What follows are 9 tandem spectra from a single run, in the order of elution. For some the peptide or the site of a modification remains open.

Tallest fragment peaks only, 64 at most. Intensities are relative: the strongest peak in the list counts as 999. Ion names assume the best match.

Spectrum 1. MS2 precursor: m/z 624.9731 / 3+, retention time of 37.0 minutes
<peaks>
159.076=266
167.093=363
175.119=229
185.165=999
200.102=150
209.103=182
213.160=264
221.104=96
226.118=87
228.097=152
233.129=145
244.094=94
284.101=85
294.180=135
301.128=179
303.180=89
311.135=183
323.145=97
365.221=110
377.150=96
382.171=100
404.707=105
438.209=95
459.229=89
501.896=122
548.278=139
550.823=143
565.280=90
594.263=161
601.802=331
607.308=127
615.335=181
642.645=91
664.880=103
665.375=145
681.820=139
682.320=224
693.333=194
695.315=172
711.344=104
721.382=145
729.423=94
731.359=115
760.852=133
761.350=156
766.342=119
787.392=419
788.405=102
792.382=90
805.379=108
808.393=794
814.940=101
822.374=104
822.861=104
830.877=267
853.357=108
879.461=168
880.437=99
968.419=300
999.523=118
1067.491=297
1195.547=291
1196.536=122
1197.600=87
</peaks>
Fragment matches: 175.119 = y1 | 185.165 = a2 | 213.160 = b2 | 404.707 = y7++ | 548.278 = y5 | 693.333 = y6-H2O | 695.315 = y11++ | 711.344 = y6 | 766.342 = y13++ | 788.405 = b7-H2O | 808.393 = y7 | 822.374 = y14-NH3++ | 830.877 = y14++ | 968.419 = y8 | 1067.491 = y9 | 1195.547 = y10
Peptide: LVEAAH[Carbamidomethyl]QVC[Carbamidomethyl]PYSNATR 90%
Modified residues: carbamidomethylation on H6 and carbamidomethylation on C9; Matched intensity: 40%; Protein: Organic hydroperoxide resistance protein OhrB, 0smC family (ohrB, Q1LH86)

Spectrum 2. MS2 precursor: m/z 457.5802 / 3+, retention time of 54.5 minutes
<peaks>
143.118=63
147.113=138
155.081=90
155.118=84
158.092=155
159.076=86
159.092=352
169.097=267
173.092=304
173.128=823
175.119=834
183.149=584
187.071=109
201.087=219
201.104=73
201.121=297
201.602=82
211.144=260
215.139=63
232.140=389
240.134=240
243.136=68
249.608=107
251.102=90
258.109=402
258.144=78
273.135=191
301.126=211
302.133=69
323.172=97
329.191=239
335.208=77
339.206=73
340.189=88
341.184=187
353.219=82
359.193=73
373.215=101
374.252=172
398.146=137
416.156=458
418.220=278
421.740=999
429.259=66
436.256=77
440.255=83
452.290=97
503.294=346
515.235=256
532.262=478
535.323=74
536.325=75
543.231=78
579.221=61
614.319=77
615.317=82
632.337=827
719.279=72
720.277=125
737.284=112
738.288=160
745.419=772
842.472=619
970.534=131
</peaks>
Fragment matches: 158.092 = y1-NH3 | 159.076 = int EG-CO | 169.097 = int AP | 173.092 = int AE-CO | 173.128 = a2 | 175.119 = y1 | 183.149 = int PL-CO | 187.071 = int EG | 201.087 = int AE | 201.121 = b2 | 211.144 = int PL | 215.139 = int LE-CO | 243.136 = int LE | 258.109 = int AEG | 340.189 = int PLE | 373.215 = y6++ | 374.252 = y3 | 421.740 = y7++ | 503.294 = y4 | 614.319 = y5-H2O | 615.317 = y5-NH3 | 632.337 = y5 | 745.419 = y6 | 842.472 = y7 | 970.534 = y9
Peptide: TVAEGAPLEEAKR 99%
Modified residues: none; Matched intensity: 60%; Protein: Inosine-5'-monophosphate dehydrogenase (guaB, Q1LND2)

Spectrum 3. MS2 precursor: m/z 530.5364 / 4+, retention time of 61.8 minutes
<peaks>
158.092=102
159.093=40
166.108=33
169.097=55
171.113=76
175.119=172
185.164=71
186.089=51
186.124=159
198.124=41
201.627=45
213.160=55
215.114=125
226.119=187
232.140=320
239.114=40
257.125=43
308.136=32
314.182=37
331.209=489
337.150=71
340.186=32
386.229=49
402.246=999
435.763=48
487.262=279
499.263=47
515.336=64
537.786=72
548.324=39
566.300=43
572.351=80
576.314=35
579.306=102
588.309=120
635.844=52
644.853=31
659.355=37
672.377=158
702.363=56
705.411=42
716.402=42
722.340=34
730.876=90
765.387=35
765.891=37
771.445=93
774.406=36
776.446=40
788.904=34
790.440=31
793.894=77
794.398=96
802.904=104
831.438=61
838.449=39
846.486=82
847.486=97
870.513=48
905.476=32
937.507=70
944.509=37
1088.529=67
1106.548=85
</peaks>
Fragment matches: 158.092 = y1-NH3 | 166.108 = y3++ | 171.113 = int GL | 175.119 = y1 | 185.164 = int LV-CO | 186.089 = int GQ | 201.627 = y4++ | 213.160 = int LV | 215.114 = y2-NH3 | 232.140 = y2 | 239.114 = b3-H2O | 257.125 = b3 | 314.182 = y3-NH3 | 331.209 = y3 | 340.186 = int PEL | 402.246 = y4 | 515.336 = y5 | 572.351 = y6 | 576.314 = int PELVH | 702.363 = b13++ | 716.402 = y8 | 730.876 = b14++ | 765.387 = b15-H2O++ | 765.891 = b15-NH3++ | 793.894 = b16-H2O++ | 794.398 = b16-NH3++ | 802.904 = b16++ | 944.509 = b19++
Peptide: AGQGK[Carboxymethyl]PELVHTLNGSGLAVGR 35%

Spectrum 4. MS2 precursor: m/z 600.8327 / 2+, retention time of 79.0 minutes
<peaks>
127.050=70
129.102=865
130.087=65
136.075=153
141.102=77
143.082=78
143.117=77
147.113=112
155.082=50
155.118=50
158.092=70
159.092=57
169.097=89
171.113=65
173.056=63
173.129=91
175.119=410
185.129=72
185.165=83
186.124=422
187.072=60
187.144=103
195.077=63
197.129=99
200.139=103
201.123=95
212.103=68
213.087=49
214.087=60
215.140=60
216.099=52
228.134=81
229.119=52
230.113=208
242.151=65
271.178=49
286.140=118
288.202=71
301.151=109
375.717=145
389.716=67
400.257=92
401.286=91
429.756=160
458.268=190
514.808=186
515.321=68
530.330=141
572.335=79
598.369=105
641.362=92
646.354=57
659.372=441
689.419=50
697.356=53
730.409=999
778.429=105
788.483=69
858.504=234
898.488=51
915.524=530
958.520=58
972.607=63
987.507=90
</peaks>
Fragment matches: 143.117 = int LG-CO | 158.092 = y1-NH3 | 171.113 = int LG | 173.056 = b2 | 175.119 = y1 | 186.124 = int GK | 200.139 = int KA | 201.123 = int DL-CO | 229.119 = int DL | 271.178 = y2-NH3 | 286.140 = b3 | 288.202 = y2 | 401.286 = y3 | 429.756 = y7++ | 458.268 = y8++ | 514.808 = y9++ | 530.330 = y4 | 641.362 = y5-H2O | 659.372 = y5 | 730.409 = y6 | 858.504 = y7 | 915.524 = y8
Peptide: GDLGKAEELLR 99%
Modified residues: none; Matched intensity: 53%; Protein: Elongation factor Ts (tsf, Q1LNF7)

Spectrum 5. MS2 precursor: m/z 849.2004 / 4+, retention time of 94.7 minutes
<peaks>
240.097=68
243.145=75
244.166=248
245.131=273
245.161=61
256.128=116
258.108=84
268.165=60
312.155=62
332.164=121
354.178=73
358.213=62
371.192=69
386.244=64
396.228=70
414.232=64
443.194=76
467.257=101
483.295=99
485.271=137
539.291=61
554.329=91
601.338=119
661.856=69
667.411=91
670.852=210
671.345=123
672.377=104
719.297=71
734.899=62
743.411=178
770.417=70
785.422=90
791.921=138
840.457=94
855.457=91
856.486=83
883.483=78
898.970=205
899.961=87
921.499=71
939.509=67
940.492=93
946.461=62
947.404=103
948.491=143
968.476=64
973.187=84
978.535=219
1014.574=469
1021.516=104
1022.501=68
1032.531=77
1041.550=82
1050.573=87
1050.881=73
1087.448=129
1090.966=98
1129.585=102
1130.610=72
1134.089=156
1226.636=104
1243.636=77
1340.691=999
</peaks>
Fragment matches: none
Peptide: no confident match

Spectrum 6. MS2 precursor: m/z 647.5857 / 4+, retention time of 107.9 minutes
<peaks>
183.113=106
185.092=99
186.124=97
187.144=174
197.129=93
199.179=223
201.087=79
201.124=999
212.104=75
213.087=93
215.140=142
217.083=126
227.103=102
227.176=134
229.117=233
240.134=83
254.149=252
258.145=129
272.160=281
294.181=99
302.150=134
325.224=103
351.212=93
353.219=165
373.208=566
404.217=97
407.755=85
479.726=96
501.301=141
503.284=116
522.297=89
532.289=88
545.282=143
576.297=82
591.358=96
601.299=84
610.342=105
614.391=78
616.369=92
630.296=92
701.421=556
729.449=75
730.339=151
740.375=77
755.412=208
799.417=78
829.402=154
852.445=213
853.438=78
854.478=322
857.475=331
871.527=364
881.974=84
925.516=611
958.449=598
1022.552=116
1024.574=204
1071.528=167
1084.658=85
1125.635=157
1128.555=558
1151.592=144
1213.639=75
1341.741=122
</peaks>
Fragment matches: 199.179 = a2 | 227.176 = b2 | 576.297 = y10++ | 610.342 = y5 | 740.375 = y13++ | 852.445 = y7 | 1022.552 = y9 | 1151.592 = y10
Peptide: ILTTAYSELDQTVEAVNQGQIHR selected as M+1 90%
Modified residues: none; Matched intensity: 9%; Protein: Response regulaotr, CheY family belongs to the phcBSRQ operon that regulates phcA (phcQ, Q1LJ54)

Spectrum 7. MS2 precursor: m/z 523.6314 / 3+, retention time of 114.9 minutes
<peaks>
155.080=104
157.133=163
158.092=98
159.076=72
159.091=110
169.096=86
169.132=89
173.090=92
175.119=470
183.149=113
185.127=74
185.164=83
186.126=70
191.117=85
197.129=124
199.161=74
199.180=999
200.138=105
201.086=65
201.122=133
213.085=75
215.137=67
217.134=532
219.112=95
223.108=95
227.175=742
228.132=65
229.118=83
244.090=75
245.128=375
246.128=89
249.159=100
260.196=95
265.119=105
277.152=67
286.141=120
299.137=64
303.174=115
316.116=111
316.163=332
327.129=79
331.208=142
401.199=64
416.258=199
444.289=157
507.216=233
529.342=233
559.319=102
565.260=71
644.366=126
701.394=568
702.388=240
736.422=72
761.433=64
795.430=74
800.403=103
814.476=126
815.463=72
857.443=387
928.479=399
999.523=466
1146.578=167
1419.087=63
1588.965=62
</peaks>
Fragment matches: 158.092 = y1-NH3 | 175.119 = y1 | 199.180 = a2 | 227.175 = b2 | 299.137 = int GGT[Dehydrated]T | 316.163 = int PFA | 331.208 = y3 | 444.289 = y4 | 559.319 = y5 | 857.443 = y9 | 928.479 = y10 | 999.523 = y11 | 1146.578 = y12
Peptide: LIVPFAAGGT[Dehydrated]TDIVGR 45%; alternatively LIVPFAAGGTT[Dehydrated]DIVGR 45%
Protein: Extra-cytoplasmic Solute Receptor (bug, Q1LP56)

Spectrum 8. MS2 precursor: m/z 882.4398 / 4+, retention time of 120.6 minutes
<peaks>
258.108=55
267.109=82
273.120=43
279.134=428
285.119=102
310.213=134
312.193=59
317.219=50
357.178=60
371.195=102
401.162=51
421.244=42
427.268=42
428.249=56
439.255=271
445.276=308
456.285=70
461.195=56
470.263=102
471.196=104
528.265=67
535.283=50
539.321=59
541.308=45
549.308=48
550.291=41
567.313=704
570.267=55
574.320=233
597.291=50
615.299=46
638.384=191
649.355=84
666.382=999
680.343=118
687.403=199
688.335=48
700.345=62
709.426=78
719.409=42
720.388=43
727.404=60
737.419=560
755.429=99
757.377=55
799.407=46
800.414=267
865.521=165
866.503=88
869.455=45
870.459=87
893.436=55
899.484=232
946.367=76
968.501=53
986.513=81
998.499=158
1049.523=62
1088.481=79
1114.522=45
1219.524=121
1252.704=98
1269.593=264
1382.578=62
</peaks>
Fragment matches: 267.109 = y2-H2O | 273.120 = int SNA | 285.119 = y2 | 312.193 = int TPL | 471.196 = y3 | 528.265 = int PLTTD | 535.283 = b11-H2O++ | 570.267 = y4 | 680.343 = b14++ | 757.377 = b16-H2O++ | 800.414 = b8 | 893.436 = y15++ | 899.484 = b9 | 946.367 = y7 | 968.501 = b10-H2O | 986.513 = b10 | 998.499 = y17++ | 1269.593 = y10
Peptide: KADGSLDLVSTSNAATPLTTDAKPLLTC[Carbamidomethyl]DVWEH 90%
Modified residues: carbamidomethylation on C28; Matched intensity: 23%; Protein: Superoxide dismutase (sodB, Q1LR01)

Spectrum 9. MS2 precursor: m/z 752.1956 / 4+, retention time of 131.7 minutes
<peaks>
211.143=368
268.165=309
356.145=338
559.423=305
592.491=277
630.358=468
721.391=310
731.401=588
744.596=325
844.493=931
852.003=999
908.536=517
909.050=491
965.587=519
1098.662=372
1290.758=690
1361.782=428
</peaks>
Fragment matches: 211.143 = int PI | 268.165 = int IGP | 630.358 = y6 | 731.401 = y7 | 844.493 = y8 | 852.003 = y16++ | 908.536 = y17++ | 1098.662 = y21++ | 1290.758 = y12 | 1361.782 = y13
Peptide: VAAGNNVAIGPILLGVK[Carbamidomethyl]APVHILTPSATVR 35%

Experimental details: Source organism: Cupriavidus metallidurans CH34. The sample: medium: Tris-buffered mineral salt medium with sodium gluconate. The proteins had been digested by trypsin. These are HCD spectra acquired on Orbitrap Exploris 480.